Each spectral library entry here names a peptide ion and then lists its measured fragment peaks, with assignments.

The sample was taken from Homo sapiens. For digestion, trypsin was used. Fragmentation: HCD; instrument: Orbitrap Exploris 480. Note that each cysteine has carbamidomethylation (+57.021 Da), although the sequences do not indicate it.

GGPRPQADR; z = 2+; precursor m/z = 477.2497
110.071; 20 / 112.087; 13 = R-NH3 immonium / 113.071; 7 / 115.050; 5 = b2 / 115.087; 7
116.071; 5 / 129.102; 4 / 158.093; 11 = y1-NH3 / 175.119; 100 = y1 / 212.140; 7
226.119; 3 = internal PQ / 237.135; 23 / 273.120; 8 = y2-NH3 / 293.651; 3 = y5^2 / 294.157; 7
340.210; 3 = a4 / 351.178; 6 = b4-NH3 / 361.184; 4 = y3 / 368.204; 16 = b4 / 411.715; 18 = y7-NH3^2
412.182; 3 = internal PQAD / 440.225; 8 = y8-NH3^2 / 456.239; 7 / 460.225; 4 / 468.243; 6 = prec-H2O^2
468.737; 38 = prec-NH3^2 / 568.286; 3 = y5-H2O / 569.268; 4 = y5-NH3 / 586.295; 81 = y5 / 593.317; 10 = b6
636.357; 9 = a7 / 664.352; 10 = b7 / 665.347; 4 / 682.365; 5 / 707.397; 9
725.369; 5 = y6-NH3 / 762.353; 6 = b8-NH3 / 779.380; 97 = b8 / 797.391; 19 / 822.422; 6 = y7-NH3
Probability: 0.99

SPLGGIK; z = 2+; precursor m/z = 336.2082
72.081; 18 / 84.081; 12 = K-NH3 immonium / 86.097; 100 = L/I immonium / 120.081; 20 / 129.102; 14 = y1-H2O
130.065; 8 / 130.086; 9 = y1-NH3 / 136.076; 3 / 147.113; 12 = y1 / 157.097; 11 = a2
157.134; 55 / 175.119; 19 / 183.150; 7 / 185.093; 5 = b2 / 185.129; 11
185.165; 7 / 197.129; 4 / 199.181; 3 / 218.150; 4 / 228.135; 6 = internal LGG
260.197; 5 = y2 / 271.176; 4 / 274.188; 6 / 279.174; 4 / 292.692; 26 = y6^2
325.188; 7 = internal PLGG / 344.241; 8 / 359.241; 15 / 374.240; 9 = y4 / 427.231; 4
459.268; 10 / 470.272; 7 / 487.324; 20 = y5 / 488.284; 57 / 523.269; 4
557.341; 3 / 559.348; 3 / 572.351; 4 / 584.378; 9 = y6 / 601.368; 7
Probability: 0.98